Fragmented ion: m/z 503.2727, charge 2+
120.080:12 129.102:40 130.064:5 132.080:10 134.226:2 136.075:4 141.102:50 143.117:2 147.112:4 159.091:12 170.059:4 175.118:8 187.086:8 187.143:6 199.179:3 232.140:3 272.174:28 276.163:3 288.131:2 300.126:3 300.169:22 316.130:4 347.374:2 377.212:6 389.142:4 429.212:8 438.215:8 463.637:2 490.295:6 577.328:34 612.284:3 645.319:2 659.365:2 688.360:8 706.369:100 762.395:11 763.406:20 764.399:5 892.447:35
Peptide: IWESITTR
ID confidence: 0.99
Formula: C45H72N12O14 | Matched intensity: 58% | Cleavages seen: 7 of 7 | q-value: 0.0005 | Source protein: Ubiquitin-like modifier-activating enzyme ATG7 (atg-7, G5EBK4) | Species: Caenorhabditis elegans | Residues the ladder does not order: none
Peak identities: y6 = 706.37; y7 = 892.45; y5 = 577.33; a2 = 272.17; b2 = 300.17; immonium W = 159.09; y7-NH3 2+ = 438.22; y6-H2O = 688.36; b3 = 429.21; y1 = 175.12; y3 = 377.21; y4 = 490.30; internal WE = 316.13; y2 = 276.16; internal WE-CO = 288.13

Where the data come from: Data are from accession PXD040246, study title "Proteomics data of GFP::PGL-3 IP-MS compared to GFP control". Taxon: Caenorhabditis elegans. Sample conditions: material: embryos; treatment: heat stress (26 °C); extract: GFP-Trap immunoprecipitation. Proteins were digested with trypsin. Instrument: Orbitrap Exploris 480 (fragmentation by HCD).